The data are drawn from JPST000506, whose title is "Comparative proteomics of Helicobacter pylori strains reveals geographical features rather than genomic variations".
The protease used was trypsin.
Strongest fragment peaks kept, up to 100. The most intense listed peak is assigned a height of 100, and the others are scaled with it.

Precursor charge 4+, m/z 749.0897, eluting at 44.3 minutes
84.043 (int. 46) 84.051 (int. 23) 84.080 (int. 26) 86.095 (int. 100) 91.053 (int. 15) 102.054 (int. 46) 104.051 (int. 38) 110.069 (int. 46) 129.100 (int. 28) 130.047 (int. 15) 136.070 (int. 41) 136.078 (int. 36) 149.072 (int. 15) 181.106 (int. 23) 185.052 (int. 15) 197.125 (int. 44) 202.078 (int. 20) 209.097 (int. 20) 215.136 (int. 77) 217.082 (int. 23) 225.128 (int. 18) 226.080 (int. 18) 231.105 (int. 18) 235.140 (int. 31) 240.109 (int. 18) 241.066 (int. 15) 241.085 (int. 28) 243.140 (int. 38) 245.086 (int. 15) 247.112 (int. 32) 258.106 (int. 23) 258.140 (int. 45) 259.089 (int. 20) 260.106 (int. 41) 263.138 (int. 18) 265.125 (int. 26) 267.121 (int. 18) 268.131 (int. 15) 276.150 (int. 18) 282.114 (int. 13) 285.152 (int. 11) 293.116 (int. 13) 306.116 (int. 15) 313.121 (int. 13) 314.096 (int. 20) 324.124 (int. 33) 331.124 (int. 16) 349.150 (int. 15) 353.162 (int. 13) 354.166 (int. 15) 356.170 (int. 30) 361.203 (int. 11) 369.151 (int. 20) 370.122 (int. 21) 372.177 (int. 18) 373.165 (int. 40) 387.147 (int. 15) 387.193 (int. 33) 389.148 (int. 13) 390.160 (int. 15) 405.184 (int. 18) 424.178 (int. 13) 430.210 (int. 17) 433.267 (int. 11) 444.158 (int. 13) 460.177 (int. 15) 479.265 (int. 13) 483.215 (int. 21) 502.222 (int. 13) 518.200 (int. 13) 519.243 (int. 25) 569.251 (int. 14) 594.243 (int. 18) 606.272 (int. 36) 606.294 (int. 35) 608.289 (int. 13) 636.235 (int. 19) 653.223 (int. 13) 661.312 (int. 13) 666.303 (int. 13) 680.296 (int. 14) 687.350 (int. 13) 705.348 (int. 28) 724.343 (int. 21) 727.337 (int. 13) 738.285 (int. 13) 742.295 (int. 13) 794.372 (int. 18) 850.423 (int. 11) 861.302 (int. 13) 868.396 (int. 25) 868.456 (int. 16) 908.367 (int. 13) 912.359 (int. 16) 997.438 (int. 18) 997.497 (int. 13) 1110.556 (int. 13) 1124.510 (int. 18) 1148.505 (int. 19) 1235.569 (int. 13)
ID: ELMQEEIVHADENSEEIEYVSNEEK
Match confidence: good
Mods: none; Precursor error: +5.5 ppm; Bonds covered: 10 of 24; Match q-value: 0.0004; From protein: Small ribosomal subunit protein uS2 (rpsB, A0A024C2U3); Location: 224-248; Taxon: Helicobacter pylori; Precursor neutral mass: 2992.330 Da; Order taken from the database: E1-L2, M3-Q4, E5-E16, E24-K25
Ion assignments:
- 84.043: immonium E-H2O
- 84.080: immonium K-NH3
- 86.095: immonium L/I
- 102.054: a1
- 104.051: immonium M
- 110.069: immonium H
- 129.100: y1-H2O
- 136.078: immonium Y
- 215.136: a2
- 225.128: b2-H2O
- 243.140: b2
- 258.140: y2-H2O
- 276.150: y2
- 324.124: int. HAD
- 331.124: int. ENS
- 353.162: y6²⁺
- 354.166: int. EEI-H2O
- 356.170: b3-H2O
- 372.177: int. EEI
- 387.147: int. QEE
- 387.193: y3-H2O
- 389.148: int. MQE
- 405.184: y3
- 502.222: b4
- 519.243: y4
- 606.272: y5
- 687.350: y6-H2O
- 705.348: y6
- 742.295: b6-H2O
- 850.423: y7-H2O
- 868.396: y7
- 997.438: y8
- 1110.556: y9